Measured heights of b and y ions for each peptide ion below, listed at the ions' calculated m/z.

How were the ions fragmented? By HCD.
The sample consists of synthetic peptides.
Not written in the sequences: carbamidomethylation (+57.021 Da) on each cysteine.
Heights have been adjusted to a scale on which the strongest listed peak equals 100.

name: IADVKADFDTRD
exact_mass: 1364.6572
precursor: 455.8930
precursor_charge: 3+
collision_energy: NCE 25
134.04=1 <y1>
185.13=19 <b2>
253.61=1 <y4 2+>
264.16=1 <b5 2+>
290.15=1 <y2>
299.68=1 <b6 2+>
300.16=2 <b3>
327.15=1 <y5 2+>
357.20=1 <b7 2+>
391.19=24 <y3>
399.22=1 <b4>
430.73=1 <b8 2+>
484.23=19 <y8 2+>
488.24=1 <b9 2+>
506.22=4 <y4>
533.76=29 <y9 2+>
591.28=60 <y10 2+>
598.36=1 <b6>
616.82=1 <b11 2+>
626.79=100 <y11 2+>
653.29=4 <y5>
713.38=1 <b7>
768.32=5 <y6>
839.35=11 <y7>
967.45=2 <y8>
1066.52=1 <y9>

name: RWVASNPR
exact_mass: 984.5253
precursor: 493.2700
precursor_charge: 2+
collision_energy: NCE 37
175.12=100 <y1>
272.17=37 <y2>
442.26=15 <b3>
544.28=27 <y5>
600.33=11 <b5>
643.35=53 <y6>
714.37=68 <b6>
811.42=18 <b7>
829.43=80 <y7>

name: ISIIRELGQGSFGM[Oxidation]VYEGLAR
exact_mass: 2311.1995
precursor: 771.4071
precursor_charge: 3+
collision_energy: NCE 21
175.12=6 <y1>
201.12=19 <b2>
246.16=12 <y2>
416.26=24 <y4>
506.25=12 <y9 2+>
534.31=8 <b10 2+>
545.30=18 <y5>
577.83=15 <b11 2+>
579.78=27 <y10 2+>
623.30=13 <y11 2+>
651.81=15 <y12 2+>
679.88=15 <b13 2+>
708.37=76 <y6>
715.84=7 <y13 2+>
744.35=41 <y14 2+>
753.39=100 <b14 2+>
802.93=36 <b15 2+>
807.44=40 <y7>
825.52=30 <b7>
943.46=13 <y17 2+>
948.98=9 <b17 2+>
954.47=14 <y8>
977.49=12 <b18 2+>
1000.01=11 <y18 2+>
1010.60=13 <b9>
1011.49=39 <y9>
1034.03=10 <b19 2+>
1056.55=28 <y19 2+>
1100.06=16 <y20 2+>
1154.65=14 <b11>
1158.56=21 <y10>
1245.59=9 <y11>
1301.72=12 <b12>

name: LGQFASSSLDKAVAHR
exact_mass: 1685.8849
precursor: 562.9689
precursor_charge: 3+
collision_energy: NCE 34
171.11=29 <b2>
175.12=43 <y1>
299.17=31 <b3>
312.18=14 <y2>
341.21=8 <y6 2+>
383.21=34 <y3>
398.72=3 <y7 2+>
446.24=4 <b4>
455.27=7 <y8 2+>
482.28=28 <y4>
498.78=17 <y9 2+>
542.30=30 <y10 2+>
553.32=48 <y5>
585.81=76 <y11 2+>
603.31=3 <b12 2+>
621.33=100 <y12 2+>
681.42=34 <y6>
691.34=3 <b7>
694.87=99 <y13 2+>
758.90=11 <y14 2+>
787.41=73 <y15 2+>
796.44=32 <y7>
909.53=17 <y8>
996.56=16 <y9>
1083.59=14 <y10>
1170.62=19 <y11>
1241.66=8 <y12>